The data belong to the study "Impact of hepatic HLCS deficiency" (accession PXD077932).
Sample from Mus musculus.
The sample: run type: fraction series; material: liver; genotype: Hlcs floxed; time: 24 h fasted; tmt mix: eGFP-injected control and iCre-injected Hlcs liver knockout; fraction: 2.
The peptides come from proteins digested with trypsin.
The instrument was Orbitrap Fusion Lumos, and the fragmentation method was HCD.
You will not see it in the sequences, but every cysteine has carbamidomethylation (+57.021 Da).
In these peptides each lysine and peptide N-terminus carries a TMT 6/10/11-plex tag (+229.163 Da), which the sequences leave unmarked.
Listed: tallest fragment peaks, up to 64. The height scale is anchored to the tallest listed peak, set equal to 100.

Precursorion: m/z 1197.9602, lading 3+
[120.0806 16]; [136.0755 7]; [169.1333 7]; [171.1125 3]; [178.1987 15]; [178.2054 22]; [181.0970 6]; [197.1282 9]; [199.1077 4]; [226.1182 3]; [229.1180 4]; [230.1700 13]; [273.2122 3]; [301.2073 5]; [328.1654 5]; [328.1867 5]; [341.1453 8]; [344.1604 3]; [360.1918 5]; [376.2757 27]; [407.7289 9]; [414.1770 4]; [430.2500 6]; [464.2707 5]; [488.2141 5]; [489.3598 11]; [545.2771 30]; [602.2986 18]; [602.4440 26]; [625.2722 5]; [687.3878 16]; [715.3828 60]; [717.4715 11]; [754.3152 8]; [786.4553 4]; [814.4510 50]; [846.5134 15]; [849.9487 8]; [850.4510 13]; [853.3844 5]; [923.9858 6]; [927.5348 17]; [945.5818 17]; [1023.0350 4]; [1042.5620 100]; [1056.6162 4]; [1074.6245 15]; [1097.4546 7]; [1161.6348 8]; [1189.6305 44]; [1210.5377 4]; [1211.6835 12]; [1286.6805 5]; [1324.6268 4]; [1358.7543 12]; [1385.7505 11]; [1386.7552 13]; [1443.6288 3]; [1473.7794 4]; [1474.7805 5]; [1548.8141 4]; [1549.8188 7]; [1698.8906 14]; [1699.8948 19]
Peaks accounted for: 120.08 -> immonium F, 136.08 -> immonium Y, 169.13 -> internal-PV-CO, 171.11 -> internal-GI, 181.10 -> internal-PT-H2O, 197.13 -> internal-PV, 199.11 -> internal-PT, 226.12 -> internal-PQ, 229.12 -> internal-LD, 230.17 -> cleaved tag, 273.21 -> a1+, 301.21 -> b1+, 328.19 -> internal-VLD, 341.15 -> internal-PQD, 360.19 -> internal-PVY, 376.28 -> y1+, 414.18 -> internal-FHE, 430.25 -> b2+, 488.21 -> internal-FPQD, 489.36 -> y2+, 545.28 -> b3+, 602.30 -> b4+, 602.44 -> y3+, 625.27 -> internal-PQDFH, 687.39 -> a5+, 715.38 -> b5+, 717.47 -> y4+, 754.32 -> internal-PQDFHE, 786.46 -> a6+, 814.45 -> b6+, 846.51 -> y5+, 849.95 -> y12++, 850.45 -> y12++ isotope, 927.53 -> b7+, 945.58 -> y6+, 1042.56 -> b8+, 1056.62 -> y7-H2O+, 1074.62 -> y7+, 1161.63 -> a9+, 1189.63 -> b9+, 1211.68 -> y8+, 1286.68 -> b10+, 1358.75 -> y9+, 1385.75 -> b11+, 1386.76 -> b11+ isotope, 1473.78 -> y10+, 1474.78 -> y10+ isotope, 1548.81 -> b12+, 1549.82 -> b12+ isotope, 1698.89 -> y12+, 1699.89 -> y12+ isotope
Best match: AEDGIVLDFPVYPTFPQDFHEVEDLIK, 0.99
Elemental formula: C163[13C]8H253N33[15N]2O49; Theoretical neutral mass: 3590.8590 Da; Precursor error: -0.1 ppm; Backbone bonds with an ion: 23 of 26; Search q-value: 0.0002; From protein: Phenazine biosynthesis-like domain-containing protein 1 (Pbld1, Q9DCG6); Position in protein: 115-141; Species: Mus musculus; Precursor neutral mass: 3590.859 Da